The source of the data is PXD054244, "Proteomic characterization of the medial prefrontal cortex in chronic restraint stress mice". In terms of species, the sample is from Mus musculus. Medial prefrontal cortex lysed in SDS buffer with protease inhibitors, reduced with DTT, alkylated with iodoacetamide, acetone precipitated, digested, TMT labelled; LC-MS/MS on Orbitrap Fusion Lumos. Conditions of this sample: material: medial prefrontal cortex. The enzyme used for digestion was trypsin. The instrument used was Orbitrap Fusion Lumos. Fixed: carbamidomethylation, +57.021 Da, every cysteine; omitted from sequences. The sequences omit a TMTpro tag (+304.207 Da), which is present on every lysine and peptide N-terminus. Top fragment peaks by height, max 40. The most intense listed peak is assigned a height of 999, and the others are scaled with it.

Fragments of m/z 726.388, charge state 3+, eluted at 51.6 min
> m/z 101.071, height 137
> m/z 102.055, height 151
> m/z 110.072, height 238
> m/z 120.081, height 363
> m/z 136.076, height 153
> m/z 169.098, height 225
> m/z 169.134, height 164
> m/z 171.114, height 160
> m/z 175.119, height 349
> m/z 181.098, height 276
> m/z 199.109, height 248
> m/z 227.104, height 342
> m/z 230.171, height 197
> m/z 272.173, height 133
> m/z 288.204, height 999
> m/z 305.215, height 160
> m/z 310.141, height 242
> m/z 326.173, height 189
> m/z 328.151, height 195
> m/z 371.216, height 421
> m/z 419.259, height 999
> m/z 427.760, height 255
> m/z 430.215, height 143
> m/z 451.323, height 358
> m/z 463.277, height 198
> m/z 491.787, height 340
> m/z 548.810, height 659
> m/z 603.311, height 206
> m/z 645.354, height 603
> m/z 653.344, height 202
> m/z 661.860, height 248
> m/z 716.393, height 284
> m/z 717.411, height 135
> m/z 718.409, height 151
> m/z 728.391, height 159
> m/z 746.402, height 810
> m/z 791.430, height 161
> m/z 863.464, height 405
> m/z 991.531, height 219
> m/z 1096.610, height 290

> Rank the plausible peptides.
NPETPTELQFIEADLR
Match probability: 0.99

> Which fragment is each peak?
imm. Q at 101.071 | imm. E at 102.055 | imm. F at 120.081 | internal TP-CO at 171.114 | y1 at 175.119 | internal TP-H2O at 181.098 | internal TP at 199.109 | internal PE at 227.104 | y2 at 288.204 | cleaved tag at 305.215 | internal PET-H2O at 310.141 | internal PET at 328.151 | b1 at 419.259 | y5 at 603.311 | b3 at 645.354 | y6 at 716.393 | a4 at 718.409 | b4-H2O at 728.391 | b4 at 746.402 | y7 at 863.464 | y8 at 991.531